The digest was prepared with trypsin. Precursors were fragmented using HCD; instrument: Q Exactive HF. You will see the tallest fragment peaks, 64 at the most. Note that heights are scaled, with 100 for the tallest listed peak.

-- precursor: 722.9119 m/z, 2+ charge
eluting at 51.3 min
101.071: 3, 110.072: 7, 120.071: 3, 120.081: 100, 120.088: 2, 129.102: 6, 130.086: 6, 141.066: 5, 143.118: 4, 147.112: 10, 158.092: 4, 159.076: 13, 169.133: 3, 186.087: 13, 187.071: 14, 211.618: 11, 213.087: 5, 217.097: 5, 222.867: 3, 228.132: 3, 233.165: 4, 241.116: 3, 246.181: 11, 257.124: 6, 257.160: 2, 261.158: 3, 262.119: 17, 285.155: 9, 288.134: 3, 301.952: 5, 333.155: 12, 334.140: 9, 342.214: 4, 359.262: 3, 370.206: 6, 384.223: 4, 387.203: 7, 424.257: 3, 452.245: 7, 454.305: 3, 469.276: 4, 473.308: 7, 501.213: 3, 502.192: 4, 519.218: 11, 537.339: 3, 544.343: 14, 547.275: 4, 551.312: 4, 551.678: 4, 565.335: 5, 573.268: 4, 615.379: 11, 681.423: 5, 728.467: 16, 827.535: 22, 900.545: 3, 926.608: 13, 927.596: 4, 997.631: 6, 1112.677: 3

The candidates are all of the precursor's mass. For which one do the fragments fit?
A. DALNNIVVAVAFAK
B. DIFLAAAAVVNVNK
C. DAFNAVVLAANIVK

Final answer: C, DAFNAVVLAANIVK.

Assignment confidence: very strong
Matched peaks:
imm(F) 120.081
y8+ 827.535
FN internal 262.119
y7+ 728.467
y5+ 544.343
b2+ 187.071
a2+ 159.076
y9+ 926.608
NA internal 186.087
AFN internal 333.155
y2+ 246.181
b5+ 519.218
y6+ 615.379
y1+ 147.112
b3+ 334.140
NAV internal 285.155
y4+ 473.308
LAAN internal 370.206
AAN internal 257.124
y1-H2O+ 129.102
y1-NH3+ 130.086
y10+ 997.631
b5-NH3+ 502.192
NAVV internal 384.223
NA-CO internal 158.092
y3+ 359.262
NI internal 228.132
b5-H2O+ 501.213